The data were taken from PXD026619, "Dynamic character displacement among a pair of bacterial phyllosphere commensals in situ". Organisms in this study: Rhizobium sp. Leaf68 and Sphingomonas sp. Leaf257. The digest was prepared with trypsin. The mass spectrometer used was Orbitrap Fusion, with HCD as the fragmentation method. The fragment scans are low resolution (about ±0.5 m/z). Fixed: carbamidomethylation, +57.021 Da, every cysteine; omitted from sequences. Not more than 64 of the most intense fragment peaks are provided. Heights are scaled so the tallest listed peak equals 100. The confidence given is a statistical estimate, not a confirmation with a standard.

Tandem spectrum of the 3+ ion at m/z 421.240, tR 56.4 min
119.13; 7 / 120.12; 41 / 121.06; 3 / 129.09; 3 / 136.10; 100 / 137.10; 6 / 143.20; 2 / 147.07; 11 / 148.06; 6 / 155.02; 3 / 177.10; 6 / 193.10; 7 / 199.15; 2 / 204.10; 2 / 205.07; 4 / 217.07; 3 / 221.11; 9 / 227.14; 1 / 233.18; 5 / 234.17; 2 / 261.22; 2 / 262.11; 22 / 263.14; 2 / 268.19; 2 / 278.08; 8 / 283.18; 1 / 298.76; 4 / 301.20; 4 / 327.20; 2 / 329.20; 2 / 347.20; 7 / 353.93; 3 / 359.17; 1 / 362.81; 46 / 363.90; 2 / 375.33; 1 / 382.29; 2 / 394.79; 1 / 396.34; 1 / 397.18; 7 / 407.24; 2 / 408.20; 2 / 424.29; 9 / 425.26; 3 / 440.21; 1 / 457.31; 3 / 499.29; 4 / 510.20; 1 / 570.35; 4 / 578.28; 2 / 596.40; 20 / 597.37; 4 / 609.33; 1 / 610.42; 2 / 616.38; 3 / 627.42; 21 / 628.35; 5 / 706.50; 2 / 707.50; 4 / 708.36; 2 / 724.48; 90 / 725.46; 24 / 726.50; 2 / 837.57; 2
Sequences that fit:
1. YGGFIPGIRPGK (confidence 99%)
Molecular formula: C60H92N16O14 | Theoretical neutral mass: 1260.6979 Da | Explained intensity: 68% | Precursor neutral mass: 1260.698 Da | Residues the ladder does not order: Y1-G2, P10-G11
Assigned peaks: F immonium = 120.12, y1-H2O = 129.09, Y immonium = 136.10, y1 = 147.07, a2 = 193.10, b2 = 221.11, b3 = 278.08, y3 = 301.20, y7++ = 362.81, b4-H2O = 407.24, y4 = 457.31, y5 = 570.35, y6 = 627.42, y6 iso1 = 628.35, y7 = 724.48, y7 iso1 = 725.46, y8 = 837.57